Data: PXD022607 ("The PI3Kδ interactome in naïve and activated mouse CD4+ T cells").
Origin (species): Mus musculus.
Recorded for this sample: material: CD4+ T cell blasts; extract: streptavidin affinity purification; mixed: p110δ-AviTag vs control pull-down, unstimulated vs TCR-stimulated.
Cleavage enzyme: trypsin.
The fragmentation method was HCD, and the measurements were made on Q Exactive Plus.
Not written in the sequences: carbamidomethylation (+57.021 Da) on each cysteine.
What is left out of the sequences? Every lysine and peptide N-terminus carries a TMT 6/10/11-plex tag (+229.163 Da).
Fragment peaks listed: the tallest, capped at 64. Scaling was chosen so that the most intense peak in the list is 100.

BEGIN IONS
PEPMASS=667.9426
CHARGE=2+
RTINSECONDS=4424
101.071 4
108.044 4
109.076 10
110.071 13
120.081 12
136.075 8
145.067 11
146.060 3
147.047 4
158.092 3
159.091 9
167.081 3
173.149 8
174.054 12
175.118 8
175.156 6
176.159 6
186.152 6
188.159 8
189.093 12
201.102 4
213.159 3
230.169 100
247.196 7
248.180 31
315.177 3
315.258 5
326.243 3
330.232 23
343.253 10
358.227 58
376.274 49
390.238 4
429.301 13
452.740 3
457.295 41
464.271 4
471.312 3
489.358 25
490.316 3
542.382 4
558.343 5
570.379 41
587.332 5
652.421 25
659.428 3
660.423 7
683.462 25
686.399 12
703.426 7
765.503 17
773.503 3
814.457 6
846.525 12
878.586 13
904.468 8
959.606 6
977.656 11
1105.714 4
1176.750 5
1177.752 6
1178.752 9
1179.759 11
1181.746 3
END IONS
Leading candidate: QVLLYLK
Conf.: 0.99
PTMs: only the fixed ones
Molecular formula: C59[13C]8H113N11[15N]2O14
Calculated monoisotopic mass: 1333.8739 Da
From protein: Nucleolar pre-ribosomal-associated protein 1 (Urb1, Q571H0)
Location: 929-935
Protein's organism: Mus musculus
Neutral mass: 1333.871 Da
Fragment annotation: 376.27 y1; 489.36 y2; 652.42 y3; 765.50 y4; 878.59 y5; 977.66 y6; 358.23 b1; 457.30 b2; 570.38 b3; 683.46 b4; 846.53 b5; 959.61 b6; 330.23 a1; 429.30 a2; 542.38 a3; 659.43 parent-NH3++; 213.16 VL internal; 326.24 VLL internal; 390.24 LLY internal; 101.07 imm Q; 136.08 imm Y; 230.17 tag ion